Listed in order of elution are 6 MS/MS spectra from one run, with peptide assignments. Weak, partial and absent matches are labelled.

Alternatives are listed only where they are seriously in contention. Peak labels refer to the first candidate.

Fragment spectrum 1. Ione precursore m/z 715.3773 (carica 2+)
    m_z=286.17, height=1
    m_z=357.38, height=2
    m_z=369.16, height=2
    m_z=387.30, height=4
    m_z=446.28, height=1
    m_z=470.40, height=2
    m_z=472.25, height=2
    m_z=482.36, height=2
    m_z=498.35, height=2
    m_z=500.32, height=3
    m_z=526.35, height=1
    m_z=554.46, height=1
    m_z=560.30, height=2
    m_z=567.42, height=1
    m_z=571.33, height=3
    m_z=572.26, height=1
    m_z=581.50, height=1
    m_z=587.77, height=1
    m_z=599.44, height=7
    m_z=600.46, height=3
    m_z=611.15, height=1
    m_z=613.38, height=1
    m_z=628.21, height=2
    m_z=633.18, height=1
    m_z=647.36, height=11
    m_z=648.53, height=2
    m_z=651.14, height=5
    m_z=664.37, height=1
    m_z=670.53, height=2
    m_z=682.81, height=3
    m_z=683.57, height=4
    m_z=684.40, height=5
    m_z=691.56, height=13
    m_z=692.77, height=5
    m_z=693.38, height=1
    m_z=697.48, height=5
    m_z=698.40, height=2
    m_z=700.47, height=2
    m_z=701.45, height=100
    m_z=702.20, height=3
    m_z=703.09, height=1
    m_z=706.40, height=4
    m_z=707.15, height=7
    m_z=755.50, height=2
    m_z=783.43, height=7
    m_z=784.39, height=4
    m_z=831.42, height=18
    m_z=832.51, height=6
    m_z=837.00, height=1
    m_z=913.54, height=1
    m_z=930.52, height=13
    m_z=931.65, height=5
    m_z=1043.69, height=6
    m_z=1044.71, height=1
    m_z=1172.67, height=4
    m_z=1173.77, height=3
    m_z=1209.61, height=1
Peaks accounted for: 560.30: y(5), 647.36: y(6) +S, 831.42: y(8) +IA, 930.52: y(9) +V, 1043.69: y(10) +I, 387.30: b(3) +M(ox)KE(-h2o), 500.32: b(4) +I, 599.44: b(5) +V, 783.43: b(7) +IA, 700.47: y(7)-H2O, 701.45: y(7)-NH3, 482.36: b(4)-H2O, 571.33: a(5), 684.40: a(6), 706.40: parent-H2O^2, 600.46: b(5) 13C, 648.53: y(6) 13C, 784.39: b(7) 13C, 832.51: y(8) 13C, 931.65: y(9) 13C, 1044.71: y(10) 13C
Best match: M(ox)KE(-h2o)IVIASNNQGK
Confidence: medium, 70%

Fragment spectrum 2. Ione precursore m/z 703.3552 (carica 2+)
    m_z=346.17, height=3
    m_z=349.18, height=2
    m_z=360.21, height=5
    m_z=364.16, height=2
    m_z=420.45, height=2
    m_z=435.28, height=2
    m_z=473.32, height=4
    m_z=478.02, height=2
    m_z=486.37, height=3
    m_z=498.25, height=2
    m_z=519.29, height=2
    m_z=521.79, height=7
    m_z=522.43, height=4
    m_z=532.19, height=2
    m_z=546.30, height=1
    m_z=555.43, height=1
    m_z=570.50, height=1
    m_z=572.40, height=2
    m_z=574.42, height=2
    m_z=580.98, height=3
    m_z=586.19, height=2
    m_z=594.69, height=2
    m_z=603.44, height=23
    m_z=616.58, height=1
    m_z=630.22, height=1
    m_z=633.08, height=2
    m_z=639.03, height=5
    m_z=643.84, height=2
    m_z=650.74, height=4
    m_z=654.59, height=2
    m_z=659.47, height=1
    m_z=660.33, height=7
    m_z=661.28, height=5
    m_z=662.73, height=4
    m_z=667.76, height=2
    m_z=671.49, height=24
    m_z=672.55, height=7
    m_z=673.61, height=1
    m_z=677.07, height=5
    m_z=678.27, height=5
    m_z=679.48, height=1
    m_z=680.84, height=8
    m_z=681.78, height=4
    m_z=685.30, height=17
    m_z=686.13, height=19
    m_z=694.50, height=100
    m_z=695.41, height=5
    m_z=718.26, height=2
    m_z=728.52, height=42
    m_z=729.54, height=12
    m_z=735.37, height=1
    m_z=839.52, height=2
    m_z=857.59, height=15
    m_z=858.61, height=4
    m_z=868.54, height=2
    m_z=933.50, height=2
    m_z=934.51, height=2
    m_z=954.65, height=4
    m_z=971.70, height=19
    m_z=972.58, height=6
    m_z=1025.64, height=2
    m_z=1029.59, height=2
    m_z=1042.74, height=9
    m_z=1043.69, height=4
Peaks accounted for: 360.21: y(2) +K(cam)R, 473.32: y(3) +L, 574.42: y(4) +T, 671.49: y(5) +P, 728.52: y(6) +G, 857.59: y(7) +E, 971.70: y(8) +N, 486.37: y(8)^2, 1042.74: y(9) +A, 603.44: y(10)^2 +Y, 639.03: y(11)^2 +A, 364.16: b(3) +EAY, 678.27: b(6) +ANE, 839.52: y(7)-H2O, 954.65: y(8)-NH3, 1025.64: y(9)-NH3, 346.17: b(3)-H2O, 660.33: b(6)-H2O, 694.50: parent-H2O^2, 672.55: y(5) 13C, 729.54: y(6) 13C, 858.61: y(7) 13C, 972.58: y(8) 13C, 1043.69: y(9) 13C
Best match: EAYANEGPTLK(cam)R
Confidence: fairly high, 90%

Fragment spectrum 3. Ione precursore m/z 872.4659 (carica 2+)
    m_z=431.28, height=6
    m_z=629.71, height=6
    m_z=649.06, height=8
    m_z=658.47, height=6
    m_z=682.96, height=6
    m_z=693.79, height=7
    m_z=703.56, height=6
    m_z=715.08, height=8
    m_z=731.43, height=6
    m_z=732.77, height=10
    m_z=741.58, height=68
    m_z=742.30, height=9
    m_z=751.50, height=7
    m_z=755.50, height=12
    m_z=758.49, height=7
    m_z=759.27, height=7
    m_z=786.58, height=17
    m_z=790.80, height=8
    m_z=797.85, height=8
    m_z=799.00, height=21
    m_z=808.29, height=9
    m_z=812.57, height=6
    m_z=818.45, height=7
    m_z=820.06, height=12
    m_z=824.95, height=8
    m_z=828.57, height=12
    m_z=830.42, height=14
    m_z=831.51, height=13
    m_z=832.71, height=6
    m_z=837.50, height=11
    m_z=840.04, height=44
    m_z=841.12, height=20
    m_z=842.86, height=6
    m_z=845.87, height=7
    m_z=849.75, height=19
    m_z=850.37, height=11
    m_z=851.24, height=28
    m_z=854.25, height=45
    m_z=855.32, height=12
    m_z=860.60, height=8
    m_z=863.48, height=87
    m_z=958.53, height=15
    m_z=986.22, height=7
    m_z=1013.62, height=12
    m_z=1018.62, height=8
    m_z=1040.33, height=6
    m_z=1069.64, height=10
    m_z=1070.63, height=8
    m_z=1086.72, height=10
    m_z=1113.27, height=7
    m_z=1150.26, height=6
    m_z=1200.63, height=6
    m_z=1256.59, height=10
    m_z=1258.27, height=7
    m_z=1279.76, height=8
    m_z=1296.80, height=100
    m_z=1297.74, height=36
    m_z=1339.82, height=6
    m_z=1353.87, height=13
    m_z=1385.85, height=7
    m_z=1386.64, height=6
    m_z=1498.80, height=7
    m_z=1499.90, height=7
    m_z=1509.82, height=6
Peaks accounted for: 731.43: y(6), 830.42: y(7) +V, 958.53: y(8) +Q, 1086.72: y(9) +Q, 1296.80: y(11) +PI, 649.06: y(11)^2, 741.58: y(12)^2 +K(cam), 799.00: y(13)^2 +D, 658.47: b(5), 786.58: b(6) +Q, 1013.62: b(8) +QV, 1256.59: b(10) +NE, 1385.85: b(11) +E, 1498.80: b(12) +L, 812.57: y(7)-H2O, 1069.64: y(9)-NH3, 1279.76: y(11)-NH3, 431.28: b(3)-NH3, 758.49: a(6), 863.48: parent-H2O^2, 1297.74: y(11) 13C, 1499.90: b(12) 13C
Best match: FDK(cam)PIQQVNEELVK
Confidence: medium, 65%
Alternative assignments: (cam)-FDKPIQQVNEELVK (very low, 5%)
Too few site-determining ions to place the modification firmly.

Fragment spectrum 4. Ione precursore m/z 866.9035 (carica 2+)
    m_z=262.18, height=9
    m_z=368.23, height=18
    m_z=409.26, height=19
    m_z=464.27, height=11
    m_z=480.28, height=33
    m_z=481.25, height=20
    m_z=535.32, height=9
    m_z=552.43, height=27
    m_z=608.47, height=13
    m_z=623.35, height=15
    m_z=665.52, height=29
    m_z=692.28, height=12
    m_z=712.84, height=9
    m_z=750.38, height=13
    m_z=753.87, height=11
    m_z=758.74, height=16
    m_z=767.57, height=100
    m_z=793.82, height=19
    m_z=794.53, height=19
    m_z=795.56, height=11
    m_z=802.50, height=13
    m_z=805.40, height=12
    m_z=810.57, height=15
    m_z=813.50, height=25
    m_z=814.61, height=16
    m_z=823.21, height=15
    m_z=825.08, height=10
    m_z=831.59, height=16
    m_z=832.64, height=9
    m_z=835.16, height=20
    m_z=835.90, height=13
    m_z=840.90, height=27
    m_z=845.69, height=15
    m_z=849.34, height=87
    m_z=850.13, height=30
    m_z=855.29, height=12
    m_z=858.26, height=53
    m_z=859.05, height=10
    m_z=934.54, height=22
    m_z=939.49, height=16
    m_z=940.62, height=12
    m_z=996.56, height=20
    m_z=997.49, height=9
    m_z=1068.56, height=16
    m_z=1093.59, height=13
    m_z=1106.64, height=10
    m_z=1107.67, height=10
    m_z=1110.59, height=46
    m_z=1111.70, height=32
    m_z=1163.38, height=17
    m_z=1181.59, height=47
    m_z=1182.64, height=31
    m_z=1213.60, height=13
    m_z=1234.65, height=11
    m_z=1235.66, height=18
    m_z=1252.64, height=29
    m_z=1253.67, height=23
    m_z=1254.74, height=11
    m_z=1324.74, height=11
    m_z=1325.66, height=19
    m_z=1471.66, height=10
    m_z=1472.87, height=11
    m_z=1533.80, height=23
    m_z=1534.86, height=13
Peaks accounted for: 262.18: y(2) +SR, 409.26: y(3) +F, 480.28: y(4) +A, 608.47: y(5) +Q, 665.52: y(6) +G, 794.53: y(7) +E, 1181.59: y(10) +SNW, 1252.64: y(11) +A, 1533.80: y(14) +GE(-h2o)I, 767.57: y(14)^2, 831.59: y(15)^2 +Q, 368.23: b(4), 552.43: b(6) +IA, 939.49: b(9) +SNW, 1068.56: b(10) +E, 1324.74: b(13) +GQA, 1471.66: b(14) +F, 1234.65: y(11)-H2O, 464.27: b(5)-NH3, 535.32: b(6)-NH3, 1235.66: b(12)-H2O or y(11)-NH3, 858.26: parent-H2O^2, 795.56: y(7) 13C, 940.62: b(9) 13C, 1182.64: y(10) 13C, 1534.86: y(14) 13C
Best match: AQGE(-h2o)IASNWEGQAFSR
Confidence: low, 40%
Alternative assignments: AQGE(-h2o)ISANWEGQAFSR (very low, 35%)
Two adjacent residues could be the other way round.

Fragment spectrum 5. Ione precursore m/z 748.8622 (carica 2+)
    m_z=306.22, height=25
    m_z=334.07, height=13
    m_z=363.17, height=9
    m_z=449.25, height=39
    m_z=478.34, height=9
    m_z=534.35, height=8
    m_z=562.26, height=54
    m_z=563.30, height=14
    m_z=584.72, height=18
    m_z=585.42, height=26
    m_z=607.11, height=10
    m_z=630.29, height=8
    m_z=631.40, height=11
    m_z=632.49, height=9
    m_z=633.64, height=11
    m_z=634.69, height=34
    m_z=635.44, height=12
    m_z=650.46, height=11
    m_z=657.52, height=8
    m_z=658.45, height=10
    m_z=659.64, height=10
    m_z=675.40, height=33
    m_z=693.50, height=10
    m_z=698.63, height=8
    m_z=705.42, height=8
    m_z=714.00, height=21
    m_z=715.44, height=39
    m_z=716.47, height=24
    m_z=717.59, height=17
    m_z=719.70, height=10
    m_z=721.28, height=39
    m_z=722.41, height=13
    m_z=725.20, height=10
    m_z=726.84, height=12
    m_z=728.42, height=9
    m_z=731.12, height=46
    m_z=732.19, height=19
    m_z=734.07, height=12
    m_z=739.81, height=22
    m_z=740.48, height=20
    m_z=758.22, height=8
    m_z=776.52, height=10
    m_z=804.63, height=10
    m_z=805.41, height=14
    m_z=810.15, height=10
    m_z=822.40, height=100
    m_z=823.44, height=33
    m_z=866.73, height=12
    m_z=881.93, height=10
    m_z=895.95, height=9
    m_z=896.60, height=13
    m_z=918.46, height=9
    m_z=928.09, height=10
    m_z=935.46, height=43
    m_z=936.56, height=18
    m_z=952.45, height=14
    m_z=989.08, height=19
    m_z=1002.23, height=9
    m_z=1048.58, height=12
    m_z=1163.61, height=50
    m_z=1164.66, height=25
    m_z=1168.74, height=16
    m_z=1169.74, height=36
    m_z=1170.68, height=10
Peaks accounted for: 363.17: y(3) +STR, 478.34: y(4) +D, 721.28: y(6) +NE, 822.40: y(7) +T, 935.46: y(8) +I, 1048.58: y(9) +L, 1163.61: y(10) +D, 334.07: b(2) +(cam)-YL, 449.25: b(3) +D, 562.26: b(4) +L, 675.40: b(5) +I, 776.52: b(6) +T, 805.41: y(7)-NH3, 918.46: y(8)-NH3, 306.22: a(2), 534.35: a(4), 739.81: parent-H2O^2, 563.30: b(4) 13C, 722.41: y(6) 13C, 823.44: y(7) 13C, 936.56: y(8) 13C, 1164.66: y(10) 13C
Best match: (cam)-YLDLITNEDSTR
Confidence: medium, 65%

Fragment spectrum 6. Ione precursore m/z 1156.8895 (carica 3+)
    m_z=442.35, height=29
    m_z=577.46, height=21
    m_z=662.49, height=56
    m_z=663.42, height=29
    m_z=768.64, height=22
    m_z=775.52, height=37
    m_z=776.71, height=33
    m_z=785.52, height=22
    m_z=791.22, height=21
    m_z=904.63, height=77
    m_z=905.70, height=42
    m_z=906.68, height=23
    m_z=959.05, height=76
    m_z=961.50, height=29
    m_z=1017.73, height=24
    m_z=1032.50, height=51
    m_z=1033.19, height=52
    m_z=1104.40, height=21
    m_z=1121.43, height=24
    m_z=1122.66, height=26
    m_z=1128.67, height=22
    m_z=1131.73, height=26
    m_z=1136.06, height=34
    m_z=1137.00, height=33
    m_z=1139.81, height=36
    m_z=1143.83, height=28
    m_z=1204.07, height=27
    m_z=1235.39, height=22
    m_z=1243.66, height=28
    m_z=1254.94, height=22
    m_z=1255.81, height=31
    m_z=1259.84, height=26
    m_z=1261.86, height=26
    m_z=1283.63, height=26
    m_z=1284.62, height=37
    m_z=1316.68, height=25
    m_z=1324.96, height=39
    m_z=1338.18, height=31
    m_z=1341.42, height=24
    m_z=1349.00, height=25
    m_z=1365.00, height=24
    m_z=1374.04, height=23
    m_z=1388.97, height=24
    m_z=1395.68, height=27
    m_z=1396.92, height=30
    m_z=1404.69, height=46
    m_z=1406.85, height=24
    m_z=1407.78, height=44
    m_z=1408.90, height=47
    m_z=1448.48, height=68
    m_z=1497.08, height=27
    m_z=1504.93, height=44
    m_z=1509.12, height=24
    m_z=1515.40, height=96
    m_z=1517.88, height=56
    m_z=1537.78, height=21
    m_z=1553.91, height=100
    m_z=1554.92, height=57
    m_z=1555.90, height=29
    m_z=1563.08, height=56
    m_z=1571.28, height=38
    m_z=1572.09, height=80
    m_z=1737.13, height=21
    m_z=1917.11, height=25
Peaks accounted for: 442.35: y(4), 662.49: y(6) +GY, 775.52: y(7) +I, 904.63: y(8) +E, 1017.73: y(9) +I, 1131.73: y(10) +N, 1259.84: y(12) +GA, 1388.97: y(13) +E, 1032.50: y(19)^2, 1254.94: y(23)^2, 1365.00: y(25)^2 +GY, 961.50: b(8), 1406.85: b(12), 1553.91: b(13) +F, 663.42: y(6) 13C, 905.70: y(8) 13C, 1554.92: b(13) 13C
Best match: (cam)-EKSPLEGYSVC(cam)VFPDSLDEGANIEIGYLPGR
Confidence: very low, 30%

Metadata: The sample was taken from Staphylococcus aureus subsp. aureus str. Newman. Sample details: strain: Newman; material: cells; medium: chemically defined medium without methionine; treatment: methionine addition after methionine deprivation; dose: 10 mM methionine; time: 60 min after methionine addition; method: Orbitrap Elite, label-free. The peptides come from proteins digested with trypsin. Frag. method: CID. Low-resolution MS/MS; allow 0.5 m/z on fragment masses.